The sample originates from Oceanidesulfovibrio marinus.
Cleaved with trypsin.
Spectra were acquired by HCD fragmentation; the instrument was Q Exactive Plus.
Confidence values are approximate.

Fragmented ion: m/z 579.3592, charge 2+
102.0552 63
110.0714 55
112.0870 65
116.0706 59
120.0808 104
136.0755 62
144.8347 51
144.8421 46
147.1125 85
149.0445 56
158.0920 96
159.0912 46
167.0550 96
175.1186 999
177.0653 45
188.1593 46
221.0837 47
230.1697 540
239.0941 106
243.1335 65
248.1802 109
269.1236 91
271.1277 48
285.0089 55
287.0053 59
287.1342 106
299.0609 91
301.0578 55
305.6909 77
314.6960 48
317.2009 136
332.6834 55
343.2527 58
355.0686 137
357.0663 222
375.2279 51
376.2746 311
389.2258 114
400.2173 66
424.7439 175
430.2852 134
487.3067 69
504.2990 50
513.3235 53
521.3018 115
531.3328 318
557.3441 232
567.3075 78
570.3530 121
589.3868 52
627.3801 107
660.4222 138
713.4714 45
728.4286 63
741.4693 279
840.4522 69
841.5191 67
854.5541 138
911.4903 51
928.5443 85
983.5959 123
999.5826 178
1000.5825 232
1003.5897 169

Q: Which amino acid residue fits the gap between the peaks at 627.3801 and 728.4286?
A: Observed difference: 101.0485. Matching residue: threonine (T). Residue mass: 101.0477.

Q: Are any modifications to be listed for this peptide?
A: Yes. To be listed: a TMT 6/10/11-plex tag on the N-terminus.

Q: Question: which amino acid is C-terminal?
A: Arginine (R)

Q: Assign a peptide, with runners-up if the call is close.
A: (+229.16)-SLTPLLER
Conf.: firm
Competing matches: none found

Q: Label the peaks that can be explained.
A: 175.1186 is y1 | 230.1697 is intact tag | 531.3328 is b3 | 741.4693 is b5 | 854.5541 is b6 | 317.2009 is b1 | 430.2852 is b2 | 983.5959 is b7 | 570.3530 is prec-H2O++ | 627.3801 is y5 | 287.1342 is y2-NH3 | 158.0920 is y1-NH3 | 841.5191 is y7 | 400.2173 is y3-NH3 | 112.0870 is immonium R-NH3 | 102.0552 is immonium E | 728.4286 is y6 | 513.3235 is b3-H2O | 713.4714 is a5

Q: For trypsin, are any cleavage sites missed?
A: None were missed.

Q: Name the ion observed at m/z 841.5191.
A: For m/z 841.5191, the assignment is y7: the last 7 residues (LTPLLER), charge 1+.

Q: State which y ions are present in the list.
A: y1, y5, y6 and y7.

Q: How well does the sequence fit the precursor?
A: That is an error of +1.7 ppm, since the calculated m/z is 579.3582.